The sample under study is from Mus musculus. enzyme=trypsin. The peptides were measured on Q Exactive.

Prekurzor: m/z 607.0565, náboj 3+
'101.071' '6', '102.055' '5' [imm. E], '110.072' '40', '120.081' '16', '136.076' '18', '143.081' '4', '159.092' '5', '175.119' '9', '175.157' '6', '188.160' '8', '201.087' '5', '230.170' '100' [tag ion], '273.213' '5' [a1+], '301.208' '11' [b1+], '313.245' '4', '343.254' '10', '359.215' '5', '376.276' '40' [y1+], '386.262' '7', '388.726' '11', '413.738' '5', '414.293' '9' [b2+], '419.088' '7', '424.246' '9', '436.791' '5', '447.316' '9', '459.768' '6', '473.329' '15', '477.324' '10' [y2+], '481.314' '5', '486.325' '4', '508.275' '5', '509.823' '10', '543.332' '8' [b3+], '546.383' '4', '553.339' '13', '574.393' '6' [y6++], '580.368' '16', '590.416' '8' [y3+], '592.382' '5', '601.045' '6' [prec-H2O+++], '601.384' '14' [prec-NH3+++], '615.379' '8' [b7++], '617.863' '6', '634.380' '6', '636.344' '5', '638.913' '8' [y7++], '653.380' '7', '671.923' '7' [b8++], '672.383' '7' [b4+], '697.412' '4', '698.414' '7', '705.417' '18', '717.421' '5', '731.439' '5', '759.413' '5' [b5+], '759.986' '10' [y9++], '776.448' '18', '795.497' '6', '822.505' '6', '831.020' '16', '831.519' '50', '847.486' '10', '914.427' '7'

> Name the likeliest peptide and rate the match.
[TMT6plex]-ALEESLK[TMT6plex]ITK[TMT6plex]
ID confidence: 99%

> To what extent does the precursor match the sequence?
Calc. m/z 607.0551, error +2.3 ppm.